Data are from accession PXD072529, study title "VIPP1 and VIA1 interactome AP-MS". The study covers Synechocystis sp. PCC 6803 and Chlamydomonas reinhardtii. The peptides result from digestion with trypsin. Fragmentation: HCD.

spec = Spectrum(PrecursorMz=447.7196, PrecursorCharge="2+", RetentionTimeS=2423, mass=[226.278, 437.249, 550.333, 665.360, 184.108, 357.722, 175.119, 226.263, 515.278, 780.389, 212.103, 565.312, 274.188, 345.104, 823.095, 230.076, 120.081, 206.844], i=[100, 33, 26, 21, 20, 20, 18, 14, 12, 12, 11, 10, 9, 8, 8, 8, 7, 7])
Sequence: GGDDLYVR 0.99
Modifications: none
Molecular formula: C38H59N11O14
Calculated mass: 893.4243 Da
Precursor mass error: +0.4 ppm
Matched intensity: 39%
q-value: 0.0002
Protein match: C2 domain-containing protein (CHLRE_12g559450v5, A0A2K3D5L8)
Position in protein: 280-287
Assignments: y3 (437.249), y4 (550.333), y5 (665.360), y1 (175.119), y6 (780.389), y2 (274.188), b4 (345.104), b3 (230.076)